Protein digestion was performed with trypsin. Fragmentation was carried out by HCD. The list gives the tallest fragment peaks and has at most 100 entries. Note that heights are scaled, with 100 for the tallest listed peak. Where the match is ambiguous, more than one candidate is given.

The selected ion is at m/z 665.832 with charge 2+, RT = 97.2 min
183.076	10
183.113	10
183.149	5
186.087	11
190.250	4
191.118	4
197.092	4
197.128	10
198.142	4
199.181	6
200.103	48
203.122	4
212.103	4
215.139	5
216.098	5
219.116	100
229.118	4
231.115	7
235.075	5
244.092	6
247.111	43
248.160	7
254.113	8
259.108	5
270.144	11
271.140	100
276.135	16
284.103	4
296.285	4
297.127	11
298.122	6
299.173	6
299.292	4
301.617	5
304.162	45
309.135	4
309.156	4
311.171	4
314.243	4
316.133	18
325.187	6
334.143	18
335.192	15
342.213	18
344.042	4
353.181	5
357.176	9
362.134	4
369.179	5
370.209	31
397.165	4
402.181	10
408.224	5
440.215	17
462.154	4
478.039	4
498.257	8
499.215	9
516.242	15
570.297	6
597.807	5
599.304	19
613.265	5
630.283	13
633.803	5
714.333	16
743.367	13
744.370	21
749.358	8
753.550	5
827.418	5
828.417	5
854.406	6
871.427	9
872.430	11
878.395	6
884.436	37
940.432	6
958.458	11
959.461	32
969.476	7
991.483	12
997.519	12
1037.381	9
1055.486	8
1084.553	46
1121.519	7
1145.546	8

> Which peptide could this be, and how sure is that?
M[Oxidation]VSLGIDTYSTK
Match confidence: high

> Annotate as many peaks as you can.
219.116 [a(2)], 1084.553 [y(10)], 247.111 [b(2)], 884.436 [y(8)], 599.304 [y(5)], 334.143 [b(3)], 316.133 [b(3)-H2O], 714.333 [y(6)], 335.192 [y(3)], 997.519 [y(9)], 270.144 [b(3)-CH4SO], 183.113 [b(2)-CH4SO], 498.257 [y(4)], 248.160 [y(2)], 827.418 [y(7)]

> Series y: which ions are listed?
y2, y3, y4, y5, y6, y7, y8, y9 and y10.

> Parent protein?
Photosystem P840 reaction center, large subunit (CT2020, Q8KAY0), residues 121 to 132.

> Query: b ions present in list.
b2 and b3.

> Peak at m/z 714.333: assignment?
m/z 714.333 = y(6); the last 6 residues (DTYSTK), charge 1+.